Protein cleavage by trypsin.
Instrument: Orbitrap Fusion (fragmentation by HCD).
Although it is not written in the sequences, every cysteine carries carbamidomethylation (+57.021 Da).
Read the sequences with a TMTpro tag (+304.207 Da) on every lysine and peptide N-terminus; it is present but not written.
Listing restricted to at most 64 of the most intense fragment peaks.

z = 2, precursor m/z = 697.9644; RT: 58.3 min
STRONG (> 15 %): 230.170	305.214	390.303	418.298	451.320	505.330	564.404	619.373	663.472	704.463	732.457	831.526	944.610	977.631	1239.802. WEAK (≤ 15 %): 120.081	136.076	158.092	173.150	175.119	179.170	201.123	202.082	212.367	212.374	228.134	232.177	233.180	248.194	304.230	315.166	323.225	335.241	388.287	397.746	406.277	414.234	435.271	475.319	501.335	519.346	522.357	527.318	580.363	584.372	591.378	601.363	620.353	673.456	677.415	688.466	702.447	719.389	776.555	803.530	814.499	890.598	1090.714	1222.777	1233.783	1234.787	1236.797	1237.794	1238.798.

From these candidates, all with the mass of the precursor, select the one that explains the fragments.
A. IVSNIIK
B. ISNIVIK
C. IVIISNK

Option B.

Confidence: 98%
Ions assigned:
202.082	internal-SN
228.134	internal-NI
305.214	intact tag
315.166	internal-SNI
390.303	a1
414.234	internal-SNIV
418.298	b1
451.320	y1
505.330	b2
564.404	y2
591.378	a3
601.363	b3-H2O
619.373	b3
663.472	y3
704.463	a4
732.457	b4
776.555	y4
803.530	a5
814.499	b5-NH3
831.526	b5
890.598	y5
944.610	b6
977.631	y6